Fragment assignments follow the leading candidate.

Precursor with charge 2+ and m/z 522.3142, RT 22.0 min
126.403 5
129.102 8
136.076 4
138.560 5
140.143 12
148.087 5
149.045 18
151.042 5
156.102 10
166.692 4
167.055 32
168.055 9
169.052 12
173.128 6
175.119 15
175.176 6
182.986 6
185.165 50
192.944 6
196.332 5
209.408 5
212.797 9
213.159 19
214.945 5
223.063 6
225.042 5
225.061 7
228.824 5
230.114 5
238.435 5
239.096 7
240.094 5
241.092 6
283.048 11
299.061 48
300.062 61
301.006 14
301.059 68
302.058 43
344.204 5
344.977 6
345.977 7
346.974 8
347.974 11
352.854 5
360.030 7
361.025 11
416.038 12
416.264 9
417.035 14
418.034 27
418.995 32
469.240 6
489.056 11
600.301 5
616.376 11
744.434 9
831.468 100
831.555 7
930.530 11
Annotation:
175.119	y1 +R
416.264	y3 +QI
616.376	y4 +K(lac)
744.434	y5 +Q
831.468	y6 +S
930.530	y7 +V
213.159	b2 +IV
185.165	a2
ID: IVSQK(lac)QIR (90%)
Formula: C45H82N14O14 | Calculated monoisotopic mass: 1042.6135 Da | Mass error: +0.3 ppm | Share of listed intensity explained: 26% | Backbone bonds with an ion: 6 of 7 | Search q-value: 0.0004

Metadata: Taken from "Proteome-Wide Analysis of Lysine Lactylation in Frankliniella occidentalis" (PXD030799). Sample species: Frankliniella sp. BIOUG14947-G11. enzyme=trypsin. The instrument in this experiment was Q Exactive HF; ions were fragmented by HCD.